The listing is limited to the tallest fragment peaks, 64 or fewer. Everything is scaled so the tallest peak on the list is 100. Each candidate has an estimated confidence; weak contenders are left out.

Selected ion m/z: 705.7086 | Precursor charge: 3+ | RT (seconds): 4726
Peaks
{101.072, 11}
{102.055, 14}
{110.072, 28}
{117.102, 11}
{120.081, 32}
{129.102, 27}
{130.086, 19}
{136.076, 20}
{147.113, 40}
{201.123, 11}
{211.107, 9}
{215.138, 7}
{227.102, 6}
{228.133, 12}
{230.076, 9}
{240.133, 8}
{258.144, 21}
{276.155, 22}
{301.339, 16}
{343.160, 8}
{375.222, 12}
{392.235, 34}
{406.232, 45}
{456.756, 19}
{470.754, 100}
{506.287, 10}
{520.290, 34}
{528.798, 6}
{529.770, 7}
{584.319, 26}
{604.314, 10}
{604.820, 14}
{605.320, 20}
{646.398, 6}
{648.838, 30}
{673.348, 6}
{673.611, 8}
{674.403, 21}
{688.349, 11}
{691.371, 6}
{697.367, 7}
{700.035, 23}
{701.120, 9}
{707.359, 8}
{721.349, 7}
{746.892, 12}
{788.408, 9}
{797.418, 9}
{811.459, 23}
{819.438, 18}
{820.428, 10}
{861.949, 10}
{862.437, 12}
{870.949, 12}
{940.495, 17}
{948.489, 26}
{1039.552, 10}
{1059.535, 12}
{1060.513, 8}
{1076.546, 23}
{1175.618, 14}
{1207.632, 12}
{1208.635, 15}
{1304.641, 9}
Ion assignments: 147.113 = y1 +K | 276.155 = y2 +E | 375.222 = y3 +V | 605.320 = y5 +TE | 819.438 = y7 +LT | 948.489 = y8 +E | 1076.546 = y9 +Q | 1175.618 = y10 +V | 1304.641 = y11 +E | 721.349 = y12++ +H | 674.403 = b5 | 811.459 = b6 +H | 406.232 = b6++ | 940.495 = b7 +E | 470.754 = b7++ | 1039.552 = b8 +V | 520.290 = b8++ | 584.319 = b9++ +Q | 648.838 = b10++ +E | 870.949 = b14++ | 129.102 = y1-H2O | 130.086 = y1-NH3 | 258.144 = y2-H2O | 688.349 = y6-H2O | 1059.535 = y9-NH3 | 529.770 = y9-H2O++ | 746.892 = b12-H2O++ | 797.418 = b13-H2O++ | 861.949 = b14-H2O++ | 862.437 = b14-NH3++ | 700.035 = precursor-NH3+++ | 215.138 = internal LT | 228.133 = internal VQ | 101.072 = Q immonium | 102.055 = E immonium | 110.072 = H immonium | 136.076 = Y immonium
Rank 1: YQRLLHEVQELTTEVEK, 99%
Modified residues: none; Elemental formula: C93H151N25O31; Theoretical neutral mass: 2114.1008 Da; Share of listed intensity explained: 71%; Backbone bonds with an ion: 10 of 16; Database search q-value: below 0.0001; Organism: Mus musculus; Residues whose order the peaks leave open: Y1-L5, L11-T12, T13-E14

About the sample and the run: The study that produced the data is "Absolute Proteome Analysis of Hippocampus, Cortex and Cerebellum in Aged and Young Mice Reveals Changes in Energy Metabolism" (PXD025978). Sampled organism(s): Mus musculus. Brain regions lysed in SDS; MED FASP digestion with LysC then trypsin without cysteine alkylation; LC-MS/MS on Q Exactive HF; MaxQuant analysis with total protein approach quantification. Sample conditions: strain: C57BL/10J; extract: SDS lysate, MED FASP LysC and trypsin digest. Proteins were proteolysed with trypsin. MS/MS on Q Exactive HF, fragmentation by HCD.